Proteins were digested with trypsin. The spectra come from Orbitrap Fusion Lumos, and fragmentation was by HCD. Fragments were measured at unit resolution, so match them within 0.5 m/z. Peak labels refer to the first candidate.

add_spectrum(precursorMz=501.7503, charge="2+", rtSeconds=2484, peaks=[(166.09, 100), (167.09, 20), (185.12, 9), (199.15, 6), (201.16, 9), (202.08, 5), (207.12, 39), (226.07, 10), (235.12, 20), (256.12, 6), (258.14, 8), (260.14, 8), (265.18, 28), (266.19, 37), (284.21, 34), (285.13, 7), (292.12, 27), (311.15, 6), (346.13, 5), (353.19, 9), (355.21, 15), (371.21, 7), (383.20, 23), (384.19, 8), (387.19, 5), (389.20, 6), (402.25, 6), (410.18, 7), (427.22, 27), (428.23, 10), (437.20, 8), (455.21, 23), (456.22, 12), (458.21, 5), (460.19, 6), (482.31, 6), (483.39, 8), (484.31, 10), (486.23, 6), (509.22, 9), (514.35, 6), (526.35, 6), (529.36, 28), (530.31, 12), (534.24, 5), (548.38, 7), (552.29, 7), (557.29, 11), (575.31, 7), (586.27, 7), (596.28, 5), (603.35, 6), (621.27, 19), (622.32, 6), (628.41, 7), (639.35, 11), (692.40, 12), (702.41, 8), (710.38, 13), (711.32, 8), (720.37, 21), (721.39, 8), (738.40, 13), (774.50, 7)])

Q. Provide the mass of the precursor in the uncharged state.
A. 1001.486 Da, which is the difference m/z − 1.00728 multiplied by 2.

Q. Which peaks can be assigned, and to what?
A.
166.09 y1
207.12 a2
235.12 b2
265.18 y2
292.12 b3
346.13 y3-H2O
427.22 a4
437.20 b4-H2O
455.21 b4
534.24 b5-H2O
548.38 y5
552.29 b5
621.27 b6-H2O
622.32 b6-H2O M+1
639.35 b6
710.38 a7
720.37 b7-H2O
721.39 b7-H2O M+1
738.40 b7

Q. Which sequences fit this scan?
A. SFGYPSVVF
Probability correct: 99%

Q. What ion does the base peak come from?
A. That's y1 at m/z 166.09, in other words the last residue (F), charge 1+.

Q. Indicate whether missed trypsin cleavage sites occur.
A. It has none.